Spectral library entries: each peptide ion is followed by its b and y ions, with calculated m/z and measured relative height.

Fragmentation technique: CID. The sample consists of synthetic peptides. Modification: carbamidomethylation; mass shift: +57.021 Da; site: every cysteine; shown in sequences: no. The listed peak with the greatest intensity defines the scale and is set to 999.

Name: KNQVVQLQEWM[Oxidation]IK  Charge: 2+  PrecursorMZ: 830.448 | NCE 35
407.232 ... 187 y3
470.272 ... 125 b4
569.341 ... 375 b5
593.312 ... 500 y4
595.816 ... 125 y9++
697.399 ... 187 b6
700.853 ... 125 b11++
722.354 ... 375 y5
757.395 ... 125 b12++
766.401 ... 250 y12++
810.483 ... 375 b7
850.413 ... 312 y6
938.542 ... 187 b8
963.497 ... 500 y7
1067.584 ... 375 b9
1091.555 ... 874 y8
1190.624 ... 999 y9
1253.664 ... 187 b10
1289.692 ... 250 y10
1400.699 ... 187 b11
1417.751 ... 187 y11
1513.783 ... 62 b12
1531.794 ... 187 y12

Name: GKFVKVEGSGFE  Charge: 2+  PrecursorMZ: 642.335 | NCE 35
186.124 ... 64 b2
295.129 ... 141 y2
333.192 ... 179 b3
352.150 ... 51 y3
423.248 ... 13 b8++
426.709 ... 13 y8++
432.261 ... 640 b4
439.182 ... 64 y4
476.243 ... 26 y9++
495.274 ... 179 b10++
496.204 ... 307 y5
549.777 ... 38 y10++
560.355 ... 384 b5
568.809 ... 692 b11++
613.824 ... 102 y11++
625.246 ... 435 y6
659.424 ... 320 b6
724.315 ... 256 y7
788.466 ... 589 b7
845.488 ... 141 b8
852.410 ... 679 y8
932.520 ... 269 b9
951.478 ... 640 y9
989.541 ... 218 b10
1098.547 ... 999 y10
1136.610 ... 205 b11

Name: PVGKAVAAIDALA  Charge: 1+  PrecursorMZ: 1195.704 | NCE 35
382.245 ... 10 b4
453.282 ... 20 b5
552.350 ... 60 b6
623.388 ... 50 b7
694.425 ... 90 b8
807.509 ... 190 b9
922.536 ... 180 b10
993.573 ... 320 b11
999.583 ... 30 y11
1106.657 ... 999 b12

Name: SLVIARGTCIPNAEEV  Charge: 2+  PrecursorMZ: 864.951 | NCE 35
640.414 ... 80 b6
641.850 ... 40 b12++
658.304 ... 699 y6
658.817 ... 140 y12++
677.369 ... 30 b13++
697.436 ... 20 b7
715.359 ... 30 y13++
741.890 ... 80 b14++
764.893 ... 20 y14++
771.388 ... 140 y7
798.483 ... 80 b8
806.412 ... 140 b15++
931.419 ... 30 y8
958.514 ... 160 b9
1032.467 ... 10 y9
1071.598 ... 999 b10
1089.488 ... 30 y10
1245.589 ... 20 y11
1282.694 ... 20 b12
1316.626 ... 20 y12
1353.731 ... 50 b13
1482.773 ... 40 b14

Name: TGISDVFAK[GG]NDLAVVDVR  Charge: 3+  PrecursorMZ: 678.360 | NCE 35
272.160 ... 60 b3
274.187 ... 430 y2
294.179 ... 10 y5++
359.193 ... 30 b4
386.240 ... 10 y7++
389.214 ... 150 y3
474.219 ... 80 b5
488.283 ... 559 y4
500.775 ... 20 y9++
517.269 ... 30 b9++
573.288 ... 220 b6
574.291 ... 90 b10++
587.351 ... 769 y5
621.844 ... 150 y10++
631.804 ... 180 b11++
657.362 ... 250 y11++
658.388 ... 999 y6
688.346 ... 70 b12++
720.356 ... 170 b7
723.865 ... 130 b13++
730.896 ... 270 y12++
771.472 ... 220 y7
773.399 ... 290 b14++
780.431 ... 100 y13++
791.393 ... 230 b8
822.933 ... 90 b15++
837.944 ... 90 y14++
880.447 ... 120 b16++
881.460 ... 749 y15++
886.499 ... 90 y8
929.981 ... 20 b17++
938.002 ... 140 y16++
966.513 ... 20 y17++
1000.542 ... 80 y9
1033.531 ... 70 b9
1262.601 ... 20 b11
1375.685 ... 10 b12

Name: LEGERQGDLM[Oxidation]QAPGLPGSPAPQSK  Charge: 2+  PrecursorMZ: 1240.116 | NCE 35
459.256 ... 212 y4
585.299 ... 30 b5
627.346 ... 212 y6
714.378 ... 61 y7
771.400 ... 30 y8
868.452 ... 999 y9
885.406 ... 575 b8
981.536 ... 61 y10
998.490 ... 91 b9
1026.021 ... 151 y20++
1038.558 ... 61 y11
1119.053 ... 212 y22++
1135.611 ... 848 y12
1145.526 ... 91 b10
1206.648 ... 121 y13
1273.584 ... 91 b11
1344.621 ... 575 b12
1498.695 ... 30 b14
1594.826 ... 303 y16
1611.780 ... 666 b15
1766.874 ... 61 y18
1852.886 ... 91 b18

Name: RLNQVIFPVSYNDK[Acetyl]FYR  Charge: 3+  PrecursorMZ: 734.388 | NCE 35
306.185 ... 30 b5++
338.182 ... 140 y2
362.727 ... 100 b6++
436.261 ... 220 b7++
442.717 ... 30 y6++
485.251 ... 500 y3
512.294 ... 70 b4
524.248 ... 110 y7++
534.322 ... 210 b9++
567.764 ... 300 y8++
577.838 ... 230 b10++
611.362 ... 170 b5
655.356 ... 100 y4
659.369 ... 90 b11++
665.825 ... 759 y10++
716.391 ... 120 b12++
724.446 ... 629 b6
770.383 ... 170 y5
773.904 ... 50 b13++
795.901 ... 50 y12++
845.435 ... 20 y13++
858.957 ... 320 b14++
871.515 ... 999 b7
884.426 ... 340 y6
932.491 ... 420 b15++
1014.023 ... 500 b16++
1047.489 ... 220 y7
1067.636 ... 180 b9
1134.521 ... 350 y8
1154.668 ... 60 b10
1233.590 ... 60 y9
1317.731 ... 10 b11
1330.643 ... 210 y10
1477.711 ... 50 y11

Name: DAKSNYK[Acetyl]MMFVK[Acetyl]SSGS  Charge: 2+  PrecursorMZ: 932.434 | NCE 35
315.166 ... 30 b3
337.135 ... 100 y4
402.198 ... 30 b4
507.241 ... 430 y5
508.233 ... 30 y9++
516.241 ... 40 b5
606.309 ... 200 y6
629.783 ... 10 b10++
679.305 ... 220 b6
731.839 ... 20 y12++
753.378 ... 450 y7
764.370 ... 200 b12++
807.886 ... 190 b13++
839.402 ... 80 y14++
849.410 ... 440 b7
851.402 ... 130 b14++
874.921 ... 110 y15++
879.913 ... 240 b15++
884.418 ... 420 y8
980.451 ... 350 b8
1015.459 ... 370 y9
1111.491 ... 689 b9
1185.564 ... 270 y10
1258.559 ... 509 b10
1348.628 ... 90 y11
1357.628 ... 999 b11
1462.671 ... 20 y12
1527.733 ... 539 b12
1549.703 ... 110 y13
1614.766 ... 40 b13

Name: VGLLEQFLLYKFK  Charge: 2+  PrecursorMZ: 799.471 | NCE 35
270.181 ... 190 b3
294.181 ... 420 y2
383.265 ... 110 b4
406.257 ... 20 y6++
422.276 ... 410 y3
512.308 ... 130 b5
543.821 ... 30 y8++
585.340 ... 979 y4
608.342 ... 140 y9++
640.366 ... 120 b6
652.884 ... 60 b11++
664.884 ... 759 y10++
698.424 ... 799 y5
721.426 ... 729 y11++
726.419 ... 50 b12++
749.937 ... 769 y12++
787.435 ... 220 b7
811.508 ... 490 y6
900.519 ... 350 b8
958.576 ... 749 y7
1013.603 ... 450 b9
1086.635 ... 909 y8
1176.666 ... 400 b10
1215.677 ... 999 y9
1304.761 ... 130 b11
1328.761 ... 230 y10
1441.845 ... 10 y11
1451.830 ... 250 b12

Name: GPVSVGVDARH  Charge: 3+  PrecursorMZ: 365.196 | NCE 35
155.081 ... 150 b2
156.077 ... 50 y1
192.111 ... 100 y3++
249.625 ... 50 y4++
254.150 ... 90 b3
299.159 ... 20 y5++
327.670 ... 170 y6++
341.182 ... 20 b4
377.204 ... 150 y7++
383.215 ... 30 y3
420.720 ... 879 y8++
440.250 ... 20 b5
469.756 ... 40 b10++
470.254 ... 999 y9++
497.272 ... 20 b6
498.242 ... 110 y4
654.332 ... 60 y6
711.367 ... 20 b8

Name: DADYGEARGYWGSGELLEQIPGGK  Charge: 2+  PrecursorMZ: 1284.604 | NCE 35
358.208 ... 50 y4
471.293 ... 50 y5
599.351 ... 50 y6
642.843 ... 10 y13++
651.226 ... 20 b6
722.263 ... 20 b7
728.394 ... 80 y7
735.883 ... 20 y14++
743.305 ... 20 b14++
807.826 ... 30 b15++
841.478 ... 60 y8
864.368 ... 40 b16++
878.364 ... 90 b8
920.910 ... 20 b17++
923.976 ... 20 y17++
935.385 ... 30 b9
954.562 ... 90 y9
959.495 ... 240 y18++
985.432 ... 420 b18++
1024.016 ... 40 y19++
1049.461 ... 50 b19++
1052.526 ... 60 y20++
1083.604 ... 30 y10
1098.449 ... 170 b10
1106.003 ... 40 b20++
1134.058 ... 999 y21++
1140.626 ... 40 y11
1154.529 ... 20 b21++
1183.040 ... 30 b22++
1191.572 ... 160 y22++
1211.551 ... 60 b23++
1227.658 ... 589 y12
1341.549 ... 50 b12
1428.582 ... 60 b13
1470.759 ... 50 y14
1485.603 ... 40 b14
1614.646 ... 130 b15
1633.822 ... 10 y15
1690.844 ... 60 y16
1727.730 ... 90 b16
1840.814 ... 120 b17
1846.945 ... 10 y17
1917.982 ... 10 y18
1969.856 ... 160 b18